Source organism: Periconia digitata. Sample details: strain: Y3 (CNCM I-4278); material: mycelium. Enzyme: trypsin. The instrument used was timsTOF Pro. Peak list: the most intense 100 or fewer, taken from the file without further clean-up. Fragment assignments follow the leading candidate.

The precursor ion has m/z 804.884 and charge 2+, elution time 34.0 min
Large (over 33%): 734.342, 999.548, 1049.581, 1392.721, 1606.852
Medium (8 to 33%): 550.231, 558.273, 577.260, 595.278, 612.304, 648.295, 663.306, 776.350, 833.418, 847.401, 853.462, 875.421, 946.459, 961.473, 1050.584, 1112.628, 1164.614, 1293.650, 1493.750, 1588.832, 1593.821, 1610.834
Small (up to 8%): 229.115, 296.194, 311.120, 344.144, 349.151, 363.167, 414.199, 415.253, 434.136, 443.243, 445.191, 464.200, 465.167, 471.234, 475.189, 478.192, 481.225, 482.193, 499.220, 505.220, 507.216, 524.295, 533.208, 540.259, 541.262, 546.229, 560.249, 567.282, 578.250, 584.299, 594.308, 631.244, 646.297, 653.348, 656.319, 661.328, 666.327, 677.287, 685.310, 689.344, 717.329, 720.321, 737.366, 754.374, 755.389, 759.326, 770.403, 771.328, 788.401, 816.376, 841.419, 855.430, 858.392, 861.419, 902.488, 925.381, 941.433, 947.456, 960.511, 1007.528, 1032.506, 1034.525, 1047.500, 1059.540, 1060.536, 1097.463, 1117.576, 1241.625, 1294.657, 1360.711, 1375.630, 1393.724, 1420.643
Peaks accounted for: 349.151 -> y3, 363.167 -> AQY internal, 414.199 -> b4, 478.192 -> DAQY internal, 533.208 -> y5-NH3, 550.231 -> y5, 577.260 -> b5, 648.295 -> b6, 663.306 -> y6, 717.329 -> y7-NH3, 734.342 -> y7, 759.326 -> b7-NH3, 776.350 -> b7, 816.376 -> y8-NH3, 833.418 -> y8, 858.392 -> b8-NH3, 875.421 -> b8, 946.459 -> b9, 947.456 -> b9 13C, 961.473 -> y9, 1032.506 -> y10, 1059.540 -> b10, 1060.536 -> b10 13C, 1420.643 -> b13
Candidates: {"VDAQYAQVALSNC(+57.02)GL": 0.99}
Modifications: carbamidomethylation on C13 | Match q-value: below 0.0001 | From protein: Cerato-platanin (PDIGIT_LOCUS7852, A0A9W4UG92) | Protein positions: 125-139 | Observed mass: 1607.753 Da | Stretches of unproven order: V1-Q4, S11-N12, G14-L15
Likely interfering peptide: LTVEDPVSIEYITK, 2+, precursor 803.93. Ions: 558.273 -> b5, 653.348 -> y5, 853.462 -> y7, 1049.581 -> y9, 1164.614 -> y10, 1293.650 -> y11, 1392.721 -> y12